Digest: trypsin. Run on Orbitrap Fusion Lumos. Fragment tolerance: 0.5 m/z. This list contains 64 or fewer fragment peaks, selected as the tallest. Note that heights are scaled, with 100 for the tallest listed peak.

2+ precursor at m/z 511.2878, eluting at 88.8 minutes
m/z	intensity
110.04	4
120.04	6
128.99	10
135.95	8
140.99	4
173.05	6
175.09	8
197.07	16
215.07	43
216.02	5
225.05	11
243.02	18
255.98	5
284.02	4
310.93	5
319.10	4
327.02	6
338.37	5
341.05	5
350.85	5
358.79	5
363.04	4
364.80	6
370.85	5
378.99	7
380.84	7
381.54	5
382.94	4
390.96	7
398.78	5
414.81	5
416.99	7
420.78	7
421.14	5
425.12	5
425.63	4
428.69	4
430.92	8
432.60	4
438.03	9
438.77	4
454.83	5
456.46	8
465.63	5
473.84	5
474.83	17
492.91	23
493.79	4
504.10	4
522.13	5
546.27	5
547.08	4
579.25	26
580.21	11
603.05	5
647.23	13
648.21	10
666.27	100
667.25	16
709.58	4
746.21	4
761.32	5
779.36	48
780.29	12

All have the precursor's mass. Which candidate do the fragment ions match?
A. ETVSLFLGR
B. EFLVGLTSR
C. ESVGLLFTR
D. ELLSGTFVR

D
Ion types: b and y; matched: 2 for A, 3 for B, 2 for C and 7 for D.

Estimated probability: 99%
Peaks accounted for: {"666.27": "y6+", "779.36": "y7+", "215.07": "a2+", "579.25": "y5+", "243.02": "b2+", "667.25": "y6+ iso1", "780.29": "y7+ iso1", "225.05": "b2-H2O+", "580.21": "y5+ iso1", "175.09": "y1+", "120.04": "immonium F", "425.12": "b4-H2O+", "761.32": "y7-H2O+", "421.14": "y3+"}